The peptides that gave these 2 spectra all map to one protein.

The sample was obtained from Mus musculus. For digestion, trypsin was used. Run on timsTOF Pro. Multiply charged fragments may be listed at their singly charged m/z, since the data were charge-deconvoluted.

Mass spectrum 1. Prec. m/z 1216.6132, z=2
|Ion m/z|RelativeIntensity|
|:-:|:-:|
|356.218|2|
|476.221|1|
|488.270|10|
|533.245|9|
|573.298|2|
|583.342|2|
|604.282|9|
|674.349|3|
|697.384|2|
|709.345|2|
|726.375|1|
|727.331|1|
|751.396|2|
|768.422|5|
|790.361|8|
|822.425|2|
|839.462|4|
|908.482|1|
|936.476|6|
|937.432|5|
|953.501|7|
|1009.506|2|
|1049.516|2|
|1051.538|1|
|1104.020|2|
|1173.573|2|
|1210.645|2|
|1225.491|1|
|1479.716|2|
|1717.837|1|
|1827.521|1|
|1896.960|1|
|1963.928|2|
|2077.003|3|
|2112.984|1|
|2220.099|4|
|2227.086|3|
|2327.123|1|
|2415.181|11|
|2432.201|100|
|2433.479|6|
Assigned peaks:
476.22	y3
533.25	y4
604.28	y5
790.36	y6
937.43	y7
1479.72	y12
1963.93	y17
2077.00	y18
356.22	b3
583.34	b5
697.38	b6
768.42	b7
839.46	b8
953.50	b9
1717.84	y15-H2O
751.40	b7-NH3
822.43	b8-NH3
936.48	b9-NH3
2432.20	prec
Best match: LLELNNAANPAFNLFWAGWDR 99%

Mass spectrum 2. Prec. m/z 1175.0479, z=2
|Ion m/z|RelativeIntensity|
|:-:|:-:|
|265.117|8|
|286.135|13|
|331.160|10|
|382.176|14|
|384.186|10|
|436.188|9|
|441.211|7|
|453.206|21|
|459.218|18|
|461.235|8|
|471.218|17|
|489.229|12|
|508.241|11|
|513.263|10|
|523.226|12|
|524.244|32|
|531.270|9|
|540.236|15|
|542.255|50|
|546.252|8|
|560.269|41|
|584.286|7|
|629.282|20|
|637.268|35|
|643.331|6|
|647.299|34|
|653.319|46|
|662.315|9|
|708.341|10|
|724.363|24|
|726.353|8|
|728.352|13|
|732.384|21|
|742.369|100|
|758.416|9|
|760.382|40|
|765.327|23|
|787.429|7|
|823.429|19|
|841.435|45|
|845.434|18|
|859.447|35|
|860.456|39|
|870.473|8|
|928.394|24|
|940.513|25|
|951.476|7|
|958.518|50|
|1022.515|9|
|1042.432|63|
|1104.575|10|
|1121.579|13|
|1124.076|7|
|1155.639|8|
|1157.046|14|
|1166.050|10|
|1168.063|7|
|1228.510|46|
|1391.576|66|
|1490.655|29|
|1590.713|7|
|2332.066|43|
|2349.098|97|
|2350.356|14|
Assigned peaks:
523.23	y4
637.27	y5
765.33	y6
928.39	y7
1042.43	y8
1228.51	y9
1391.58	y10
1490.66	y11
489.23	b6
560.27	b7
647.30	b8
760.38	b9
859.45	b10
958.52	b11
1121.58	b12
471.22	b6-H2O
542.26	b7-H2O
629.28	b8-H2O
742.37	b9-H2O
841.44	b10-H2O
940.51	b11-H2O
461.24	a6
732.38	a9
1166.05	prec-H2O++
2349.10	prec
331.16	internal ASTA
860.46	b10 13C
Best match: GTASTAASIVVYWNYQNSTC[+57.0215]R 98%

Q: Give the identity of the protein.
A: Protease 1 (P15636, Achromobacter lyticus).

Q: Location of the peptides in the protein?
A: GTASTAASIVVYWNYQNSTCR (266-286), LLELNNAANPAFNLFWAGWDR (321-341).

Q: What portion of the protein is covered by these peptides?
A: Sequence coverage is 6% (42 of 653 residues).